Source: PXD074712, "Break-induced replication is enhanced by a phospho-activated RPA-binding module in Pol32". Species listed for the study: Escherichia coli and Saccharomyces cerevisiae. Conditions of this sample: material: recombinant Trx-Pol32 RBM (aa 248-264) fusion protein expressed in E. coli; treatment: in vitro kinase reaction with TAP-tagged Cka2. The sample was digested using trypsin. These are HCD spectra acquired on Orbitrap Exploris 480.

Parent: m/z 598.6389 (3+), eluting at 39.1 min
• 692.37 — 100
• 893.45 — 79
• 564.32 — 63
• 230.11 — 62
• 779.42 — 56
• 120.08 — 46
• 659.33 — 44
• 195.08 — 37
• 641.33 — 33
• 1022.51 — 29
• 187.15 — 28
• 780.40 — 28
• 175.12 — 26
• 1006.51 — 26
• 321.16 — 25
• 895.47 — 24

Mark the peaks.
175.12 -> y1 +R, 564.32 -> y4 +FIE, 692.37 -> y6 +GA, 779.42 -> y7 +S, 893.45 -> y8 +N, 1022.51 -> y9 +E, 230.11 -> b2 +TQ, 659.33 -> b6, 641.33 -> b6-18, 120.08 -> imm(F)

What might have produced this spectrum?
TQTLSQLENSGAFIER - 0.99